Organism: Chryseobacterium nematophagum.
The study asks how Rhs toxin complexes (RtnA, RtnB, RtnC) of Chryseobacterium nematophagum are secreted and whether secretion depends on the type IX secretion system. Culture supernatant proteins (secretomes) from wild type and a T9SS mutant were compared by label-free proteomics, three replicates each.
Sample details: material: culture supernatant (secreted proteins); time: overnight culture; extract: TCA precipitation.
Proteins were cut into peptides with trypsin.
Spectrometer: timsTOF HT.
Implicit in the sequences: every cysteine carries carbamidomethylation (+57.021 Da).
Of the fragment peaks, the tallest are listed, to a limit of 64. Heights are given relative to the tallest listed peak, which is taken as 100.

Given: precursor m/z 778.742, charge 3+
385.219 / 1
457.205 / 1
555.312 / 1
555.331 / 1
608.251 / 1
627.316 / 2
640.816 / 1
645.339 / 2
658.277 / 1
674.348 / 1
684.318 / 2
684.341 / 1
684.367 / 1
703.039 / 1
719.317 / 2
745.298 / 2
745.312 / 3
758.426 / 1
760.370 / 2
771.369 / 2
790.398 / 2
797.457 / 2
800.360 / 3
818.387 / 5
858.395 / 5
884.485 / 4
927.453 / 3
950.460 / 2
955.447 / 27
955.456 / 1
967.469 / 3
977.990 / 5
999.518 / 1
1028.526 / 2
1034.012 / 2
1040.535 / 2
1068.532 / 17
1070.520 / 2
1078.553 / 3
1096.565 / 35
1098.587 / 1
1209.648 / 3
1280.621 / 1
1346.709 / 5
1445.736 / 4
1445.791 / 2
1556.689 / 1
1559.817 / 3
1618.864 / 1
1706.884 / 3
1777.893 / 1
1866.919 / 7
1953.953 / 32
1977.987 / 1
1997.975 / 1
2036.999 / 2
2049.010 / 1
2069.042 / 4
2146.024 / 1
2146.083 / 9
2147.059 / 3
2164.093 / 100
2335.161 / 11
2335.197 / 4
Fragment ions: 385.219 y3 +THK, 555.331 y5 +GI, 684.367 y6 +E, 797.457 y7 +I, 884.485 y8 +S, 999.518 y9 +D, 1096.565 y10 +P, 1209.648 y11 +I, 1346.709 y12 +H, 1445.791 y13 +V, 1559.817 y14 +N, 1706.884 y15 +F, 1866.919 y16 +C, 1953.953 y17 +S, 1034.012 y18++ +I, 2164.093 y19 +P, 1078.553 y10-H2O, 2049.010 y18-H2O, 2146.083 y19-H2O, 2147.059 y19-NH3, 760.370 b14-H2O++, 719.317 internal-PISCFN
Possible peptides:
  GLPISCFNVHIPDSIEGITHK (prob. 99%)
Modified residues: only the fixed ones | Calculated monoisotopic mass: 2333.1838 Da | Share of listed intensity explained: 62% | Bond coverage: 16 of 20 | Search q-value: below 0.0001 | Precursor neutral mass: 2333.204 Da | Order not fixed by the main ion series: G1-L2, G17-I18, T19-K21